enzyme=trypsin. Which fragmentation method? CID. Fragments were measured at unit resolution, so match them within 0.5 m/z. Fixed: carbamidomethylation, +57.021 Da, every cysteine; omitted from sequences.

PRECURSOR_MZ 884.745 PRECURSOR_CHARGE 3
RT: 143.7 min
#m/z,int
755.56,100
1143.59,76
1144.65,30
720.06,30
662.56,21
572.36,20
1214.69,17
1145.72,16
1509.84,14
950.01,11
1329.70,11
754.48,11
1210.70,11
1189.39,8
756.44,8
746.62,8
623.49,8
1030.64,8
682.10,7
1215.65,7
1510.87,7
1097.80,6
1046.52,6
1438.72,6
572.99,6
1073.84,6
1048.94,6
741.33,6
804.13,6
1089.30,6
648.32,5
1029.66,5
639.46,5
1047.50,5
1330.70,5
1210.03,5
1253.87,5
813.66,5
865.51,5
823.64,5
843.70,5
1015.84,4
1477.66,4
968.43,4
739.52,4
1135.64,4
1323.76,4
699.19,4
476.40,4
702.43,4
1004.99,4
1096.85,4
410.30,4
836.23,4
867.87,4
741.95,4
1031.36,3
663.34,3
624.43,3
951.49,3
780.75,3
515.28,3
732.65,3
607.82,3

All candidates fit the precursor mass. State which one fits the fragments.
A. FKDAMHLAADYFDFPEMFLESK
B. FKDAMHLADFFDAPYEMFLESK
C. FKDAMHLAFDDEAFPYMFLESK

Result: B, FKDAMHLADFFDAPYEMFLESK. Matches (b and y ions) = 12 for A, 27 for B and 13 for C.

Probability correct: 0.99
Identified fragments: 476.40 [y4], 572.36 [y9²⁺], 623.49 [y5], 624.43 [y5 isotope], 662.56 [b11²⁺], 702.43 [a6], 720.06 [b12²⁺], 746.62 [b13-H2O²⁺], 754.48 [y6], 755.56 [b13²⁺], 865.51 [y7-H2O], 950.01 [b16²⁺], 1029.66 [b9], 1030.64 [y17²⁺], 1046.52 [y8], 1047.50 [y8 isotope], 1089.30 [b18²⁺], 1143.59 [y9], 1144.65 [y9 isotope], 1189.39 [y20²⁺], 1214.69 [y10], 1215.65 [y10 isotope], 1323.76 [b11], 1329.70 [y11], 1330.70 [y11 isotope], 1438.72 [b12], 1509.84 [b13], 1510.87 [b13 isotope]